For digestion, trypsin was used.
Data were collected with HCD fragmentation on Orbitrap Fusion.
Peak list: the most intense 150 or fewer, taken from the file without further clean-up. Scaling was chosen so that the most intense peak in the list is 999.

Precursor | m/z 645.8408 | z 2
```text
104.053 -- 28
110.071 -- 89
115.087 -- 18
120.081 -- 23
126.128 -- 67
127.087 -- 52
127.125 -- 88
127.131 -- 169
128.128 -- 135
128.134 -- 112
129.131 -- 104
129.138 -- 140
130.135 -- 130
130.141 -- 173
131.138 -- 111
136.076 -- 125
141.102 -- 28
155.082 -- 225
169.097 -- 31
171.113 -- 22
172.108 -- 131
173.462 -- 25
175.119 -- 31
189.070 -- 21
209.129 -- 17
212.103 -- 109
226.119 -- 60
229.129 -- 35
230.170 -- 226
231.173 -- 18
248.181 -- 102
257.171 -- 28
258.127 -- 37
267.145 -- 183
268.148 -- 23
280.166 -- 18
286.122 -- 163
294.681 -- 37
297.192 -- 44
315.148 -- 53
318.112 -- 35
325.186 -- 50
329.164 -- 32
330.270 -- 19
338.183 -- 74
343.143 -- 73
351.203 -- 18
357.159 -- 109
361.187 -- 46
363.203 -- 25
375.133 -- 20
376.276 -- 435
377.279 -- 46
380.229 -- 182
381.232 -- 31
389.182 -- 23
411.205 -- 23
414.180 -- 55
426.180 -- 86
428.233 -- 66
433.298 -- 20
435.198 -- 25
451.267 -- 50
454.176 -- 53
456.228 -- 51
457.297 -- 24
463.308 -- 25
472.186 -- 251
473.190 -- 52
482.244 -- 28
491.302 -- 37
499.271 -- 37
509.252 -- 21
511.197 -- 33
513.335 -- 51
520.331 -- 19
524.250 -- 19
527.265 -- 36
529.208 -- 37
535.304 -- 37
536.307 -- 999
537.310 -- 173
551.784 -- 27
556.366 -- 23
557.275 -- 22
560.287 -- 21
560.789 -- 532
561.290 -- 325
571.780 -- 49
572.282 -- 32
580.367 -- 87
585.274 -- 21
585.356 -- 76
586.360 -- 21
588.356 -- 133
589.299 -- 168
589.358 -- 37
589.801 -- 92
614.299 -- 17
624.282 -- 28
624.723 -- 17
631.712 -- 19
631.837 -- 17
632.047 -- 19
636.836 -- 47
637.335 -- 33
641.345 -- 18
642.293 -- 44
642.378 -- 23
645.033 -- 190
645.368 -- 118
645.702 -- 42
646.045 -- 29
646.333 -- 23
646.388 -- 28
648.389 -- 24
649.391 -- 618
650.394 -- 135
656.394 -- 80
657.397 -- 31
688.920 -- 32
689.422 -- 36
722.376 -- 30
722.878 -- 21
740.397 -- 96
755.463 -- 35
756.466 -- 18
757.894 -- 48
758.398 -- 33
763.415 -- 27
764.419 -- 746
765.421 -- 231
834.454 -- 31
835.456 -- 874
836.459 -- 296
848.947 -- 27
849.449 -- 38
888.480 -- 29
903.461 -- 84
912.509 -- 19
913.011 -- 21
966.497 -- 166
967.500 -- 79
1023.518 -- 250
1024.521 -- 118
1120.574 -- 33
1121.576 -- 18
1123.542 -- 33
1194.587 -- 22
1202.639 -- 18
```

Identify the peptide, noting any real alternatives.
LGPGMADIC(cam)K(tmt), probability 0.99

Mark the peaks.
y1 = 376.276, y2 = 536.307, y3 = 649.391, y4 = 764.419, y5 = 835.456, y6 = 966.497, y7 = 1023.518, y8 = 1120.574, y8^2 = 560.789, y9^2 = 589.299, b2 = 171.113, b4 = 325.186, b5 = 456.228, b6 = 527.265, b7 = 642.293, y8-H2O^2 = 551.784, b6-H2O = 509.252, b7-H2O = 624.282, a4 = 297.192, a5 = 428.233, a6 = 499.271, a7 = 614.299, prec-H2O^2 = 636.836, internal-GP-CO = 127.087, internal-GP = 155.082, internal-GM = 189.070, internal-GPG = 212.103, internal-PGM = 286.122, internal-MAD = 318.112, internal-GPGM = 343.143, internal-PGMA = 357.159, internal-GMAD = 375.133, internal-PGMAD = 472.186, internal-PGMADI = 585.274, immonium M = 104.053, tag ion = 230.170, tag reporter = 126.128, tag reporter = 127.125, tag reporter = 127.131, tag reporter = 128.128, tag reporter = 128.134, tag reporter = 129.131, tag reporter = 129.138, tag reporter = 130.135, tag reporter = 130.141, tag reporter = 131.138, tag ion iso1 = 231.173, y1 iso1 = 377.279, internal-PGMAD iso1 = 473.190, y2 iso1 = 537.310, y8^2 iso1 = 561.290, y9^2 iso1 = 589.801, prec-H2O^2 iso1 = 637.335, y3 iso1 = 650.394, y4 iso1 = 765.421, y5 iso1 = 836.459, y6 iso1 = 967.500, y7 iso1 = 1024.521, y8 iso1 = 1121.576